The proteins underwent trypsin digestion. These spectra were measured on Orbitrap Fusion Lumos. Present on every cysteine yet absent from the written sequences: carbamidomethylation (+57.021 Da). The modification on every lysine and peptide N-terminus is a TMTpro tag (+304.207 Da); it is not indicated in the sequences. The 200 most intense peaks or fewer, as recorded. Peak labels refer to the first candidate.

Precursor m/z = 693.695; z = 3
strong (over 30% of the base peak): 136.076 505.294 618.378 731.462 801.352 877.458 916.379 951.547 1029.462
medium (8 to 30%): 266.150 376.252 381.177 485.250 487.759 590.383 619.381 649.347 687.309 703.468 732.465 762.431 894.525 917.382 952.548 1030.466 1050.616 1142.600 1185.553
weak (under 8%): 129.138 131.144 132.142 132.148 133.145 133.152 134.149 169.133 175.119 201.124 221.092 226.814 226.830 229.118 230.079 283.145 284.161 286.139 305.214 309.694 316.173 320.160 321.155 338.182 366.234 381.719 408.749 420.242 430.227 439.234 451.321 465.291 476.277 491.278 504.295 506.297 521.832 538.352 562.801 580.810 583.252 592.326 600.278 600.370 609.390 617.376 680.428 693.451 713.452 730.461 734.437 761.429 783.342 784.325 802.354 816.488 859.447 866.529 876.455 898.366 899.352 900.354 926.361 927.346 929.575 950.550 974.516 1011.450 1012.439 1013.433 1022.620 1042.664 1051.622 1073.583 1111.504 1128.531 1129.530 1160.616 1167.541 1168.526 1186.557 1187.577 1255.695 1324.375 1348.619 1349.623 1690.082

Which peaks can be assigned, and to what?
y(1) at 175.12, y(2) at 338.18, y(3) at 485.25, y(4) at 600.28, y(5) at 687.31, y(6) at 801.35, y(7) at 916.38, y(8) at 1029.46, y(9) at 1128.53, y(10) at 1185.55, y(11) at 1348.62, b(1) at 376.25, b(2) at 505.29, b(3) at 618.38, b(4) at 731.46, b(5) at 894.53, b(6) at 951.55, b(7) at 1050.62, y(2)-NH3 at 321.16, y(4)-NH3 at 583.25, y(6)-H2O at 783.34, y(6)-NH3 at 784.33, y(7)-H2O at 898.37, y(7)-NH3 at 899.35, y(8)-H2O at 1011.45, y(8)-NH3 at 1012.44, y(9)-NH3 at 1111.50, y(10)-H2O at 1167.54, y(10)-NH3 at 1168.53, b(3)-H2O at 600.37, b(4)-H2O at 713.45, a(3) at 590.38, a(4) at 703.47, a(5) at 866.53, a(7) at 1022.62, internal ID-CO at 201.12, internal YG at 221.09, internal ID at 229.12, internal DN at 230.08, internal YGV at 320.16, Y immonium at 136.08, tag ion at 305.21, tag reporter at 129.14, tag reporter at 131.14, tag reporter at 132.14, tag reporter at 132.15, tag reporter at 133.15, tag reporter at 133.15, tag reporter at 134.15, b(2) iso1 at 506.30, b(3) iso1 at 619.38, b(4) iso1 at 732.47, y(6) iso1 at 802.35, y(7)-NH3 iso1 at 900.35, y(7) iso1 at 917.38, b(6) iso1 at 952.55, y(8) iso1 at 1030.47, b(7) iso1 at 1051.62, y(9) iso1 at 1129.53, y(10) iso1 at 1186.56, y(11) iso1 at 1349.62

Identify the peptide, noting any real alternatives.
* AELLYGVIDNSDFYR | 0.99
Probably mixed in: VVGGAAGLIEEVAASK (3+), giving y(1) at 451.32, y(2) at 538.35, y(3) at 609.39, y(4) at 680.43, b(7) at 816.49, b(8) at 929.58, b(9) at 1042.66